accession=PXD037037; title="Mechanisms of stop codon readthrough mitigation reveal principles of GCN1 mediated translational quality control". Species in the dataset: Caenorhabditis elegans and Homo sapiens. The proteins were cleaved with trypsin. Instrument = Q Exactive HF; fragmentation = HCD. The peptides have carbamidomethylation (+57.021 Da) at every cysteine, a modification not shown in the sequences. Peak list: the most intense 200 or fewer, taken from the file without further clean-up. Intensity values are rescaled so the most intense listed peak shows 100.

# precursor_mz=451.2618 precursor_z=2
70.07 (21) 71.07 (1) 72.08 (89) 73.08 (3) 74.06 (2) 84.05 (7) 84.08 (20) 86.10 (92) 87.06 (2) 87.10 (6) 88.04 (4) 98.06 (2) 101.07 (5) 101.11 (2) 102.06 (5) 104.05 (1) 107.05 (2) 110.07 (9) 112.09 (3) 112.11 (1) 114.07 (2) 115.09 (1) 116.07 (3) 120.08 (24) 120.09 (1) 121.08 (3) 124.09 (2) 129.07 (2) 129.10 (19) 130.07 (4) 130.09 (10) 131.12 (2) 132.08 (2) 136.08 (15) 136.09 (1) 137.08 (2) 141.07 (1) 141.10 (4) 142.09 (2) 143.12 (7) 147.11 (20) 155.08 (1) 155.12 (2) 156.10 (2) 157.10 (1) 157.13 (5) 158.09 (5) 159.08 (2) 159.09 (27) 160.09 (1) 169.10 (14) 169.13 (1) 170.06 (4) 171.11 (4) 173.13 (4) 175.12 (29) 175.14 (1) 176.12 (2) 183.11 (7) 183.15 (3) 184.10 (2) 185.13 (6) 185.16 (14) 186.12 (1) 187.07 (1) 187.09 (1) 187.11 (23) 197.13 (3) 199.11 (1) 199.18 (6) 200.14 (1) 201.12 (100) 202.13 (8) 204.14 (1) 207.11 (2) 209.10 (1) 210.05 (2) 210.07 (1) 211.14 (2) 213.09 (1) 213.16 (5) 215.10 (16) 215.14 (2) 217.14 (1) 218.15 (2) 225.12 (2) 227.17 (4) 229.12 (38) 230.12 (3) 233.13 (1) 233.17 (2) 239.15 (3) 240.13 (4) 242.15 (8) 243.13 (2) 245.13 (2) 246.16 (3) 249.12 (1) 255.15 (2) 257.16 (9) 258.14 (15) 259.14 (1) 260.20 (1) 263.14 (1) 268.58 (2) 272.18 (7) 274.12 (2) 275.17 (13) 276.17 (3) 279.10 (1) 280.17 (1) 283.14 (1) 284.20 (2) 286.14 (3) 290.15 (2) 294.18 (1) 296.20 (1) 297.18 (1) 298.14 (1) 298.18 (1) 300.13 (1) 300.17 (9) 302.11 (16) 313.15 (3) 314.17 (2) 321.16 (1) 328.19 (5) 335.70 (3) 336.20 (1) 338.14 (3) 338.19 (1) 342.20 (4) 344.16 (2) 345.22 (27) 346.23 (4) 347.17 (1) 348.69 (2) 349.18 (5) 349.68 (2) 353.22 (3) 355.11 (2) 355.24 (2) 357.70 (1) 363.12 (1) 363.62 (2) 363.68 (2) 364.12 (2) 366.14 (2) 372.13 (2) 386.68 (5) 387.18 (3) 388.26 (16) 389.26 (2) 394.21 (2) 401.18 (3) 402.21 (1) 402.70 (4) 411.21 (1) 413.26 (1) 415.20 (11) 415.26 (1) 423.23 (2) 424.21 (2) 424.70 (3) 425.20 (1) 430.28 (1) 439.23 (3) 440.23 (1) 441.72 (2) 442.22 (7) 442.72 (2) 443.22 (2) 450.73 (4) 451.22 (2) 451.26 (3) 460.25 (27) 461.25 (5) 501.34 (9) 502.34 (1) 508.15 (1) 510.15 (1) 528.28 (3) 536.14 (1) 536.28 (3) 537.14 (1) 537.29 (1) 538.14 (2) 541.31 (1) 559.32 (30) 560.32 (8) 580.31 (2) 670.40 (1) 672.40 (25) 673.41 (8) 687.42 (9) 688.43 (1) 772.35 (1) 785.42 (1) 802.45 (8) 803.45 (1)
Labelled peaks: imm. V at 72.08; imm. V M+1 at 73.08; imm. Q-NH3 at 84.05; imm. K-NH3 at 84.08; imm. L/I at 86.10; imm. L/I M+1 at 87.10; imm. D at 88.04; imm. Q at 101.07; imm. K at 101.11; y1-H2O at 129.10; y1-NH3 at 130.09; y1 at 147.11; imm. W at 159.09; imm. W M+1 at 160.09; a2 at 187.11; b2 at 215.10; y2-H2O at 257.16; y2-NH3 at 258.14; y2 at 275.17; y5-NH3++ at 335.70; y5-NH3++ M+1 at 336.20; internal LLQ at 355.24; y3 at 388.26; y3 M+1 at 389.26; b3 at 401.18; internal DWL at 415.20; precursor++ at 451.26; y4 at 501.34; y4 M+1 at 502.34; internal DWLL at 528.28; internal WLLQ at 541.31; y5-NH3 at 670.40; y5 at 687.42; y5 M+1 at 688.43; y6-NH3 at 785.42; y6 at 802.45; y6 M+1 at 803.45
Sequence: VDWLLQK [0.99]
Monoisotopic mass: 900.5069 Da; Explained intensity: 38%; Protein match: SnoaL-like domain-containing protein (CELE_Y48E1C.4, Q8I0Z3); Species: Caenorhabditis elegans; Order not fixed by the main ion series: none